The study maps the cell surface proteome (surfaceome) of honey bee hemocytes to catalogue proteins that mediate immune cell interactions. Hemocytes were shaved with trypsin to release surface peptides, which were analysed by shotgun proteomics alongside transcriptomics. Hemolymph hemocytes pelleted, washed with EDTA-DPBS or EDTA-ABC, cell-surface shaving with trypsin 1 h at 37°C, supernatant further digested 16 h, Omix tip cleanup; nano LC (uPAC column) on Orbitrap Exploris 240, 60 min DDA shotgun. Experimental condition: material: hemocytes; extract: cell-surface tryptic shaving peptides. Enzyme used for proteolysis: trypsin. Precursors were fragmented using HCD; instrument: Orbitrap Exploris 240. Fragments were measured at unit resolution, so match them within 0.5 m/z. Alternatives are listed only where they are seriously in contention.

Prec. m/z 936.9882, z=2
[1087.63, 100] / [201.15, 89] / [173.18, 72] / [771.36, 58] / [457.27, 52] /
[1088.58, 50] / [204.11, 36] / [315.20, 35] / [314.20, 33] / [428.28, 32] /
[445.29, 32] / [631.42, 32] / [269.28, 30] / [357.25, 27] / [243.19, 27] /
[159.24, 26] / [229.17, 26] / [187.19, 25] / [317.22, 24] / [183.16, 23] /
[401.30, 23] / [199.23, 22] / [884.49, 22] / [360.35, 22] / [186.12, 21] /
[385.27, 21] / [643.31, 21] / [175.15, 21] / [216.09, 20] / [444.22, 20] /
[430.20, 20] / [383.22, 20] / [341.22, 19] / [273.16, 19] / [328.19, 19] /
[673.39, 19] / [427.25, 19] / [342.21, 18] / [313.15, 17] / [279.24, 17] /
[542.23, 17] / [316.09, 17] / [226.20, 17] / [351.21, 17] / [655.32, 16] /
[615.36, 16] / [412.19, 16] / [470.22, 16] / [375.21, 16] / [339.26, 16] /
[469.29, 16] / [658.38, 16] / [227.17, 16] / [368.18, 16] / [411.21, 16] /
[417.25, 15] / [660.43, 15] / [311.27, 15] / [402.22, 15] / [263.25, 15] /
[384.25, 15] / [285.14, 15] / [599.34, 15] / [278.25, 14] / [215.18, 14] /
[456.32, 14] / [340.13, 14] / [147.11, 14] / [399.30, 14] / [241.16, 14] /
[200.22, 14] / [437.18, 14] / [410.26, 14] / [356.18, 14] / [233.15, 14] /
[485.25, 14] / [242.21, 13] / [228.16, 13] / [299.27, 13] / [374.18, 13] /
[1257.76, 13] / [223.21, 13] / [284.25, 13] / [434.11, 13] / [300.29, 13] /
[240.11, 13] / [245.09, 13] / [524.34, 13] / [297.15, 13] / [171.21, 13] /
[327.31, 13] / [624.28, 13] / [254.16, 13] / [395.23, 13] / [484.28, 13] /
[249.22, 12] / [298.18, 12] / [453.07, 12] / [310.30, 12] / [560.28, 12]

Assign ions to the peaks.
  147.11 y(1) +K
  204.11 y(2) +G
  317.22 y(3) +I
  445.29 y(4) +Q
  631.42 y(5) +W
  1087.63 y(9)
  1257.76 y(11) +GI
  201.15 b(2) +SL
  314.20 b(3) +I
  401.30 b(4) +S
  673.39 b(7) +SQG
  186.12 y(2)-H2O
  299.27 y(3)-H2O
  427.25 y(4)-H2O
  428.28 y(4)-NH3
  183.16 b(2)-H2O
  383.22 b(4)-H2O
  470.22 b(5)-H2O
  599.34 b(6)-NH3
  655.32 b(7)-H2O
  173.18 a(2)
  159.24 imm W
  1088.58 y(9)+i

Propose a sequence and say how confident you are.
SLISSQGIPETEWQIGK - confident

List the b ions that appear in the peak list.
b2, b3, b4 and b7.

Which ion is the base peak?
At m/z 1087.63 the ion is y(9), which denotes the last 9 residues (PETEWQIGK), charge 1+.

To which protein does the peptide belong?
Myosin-I heavy chain isoform X1 (LOC413171, A0A7M7GR95), residues 668 to 684.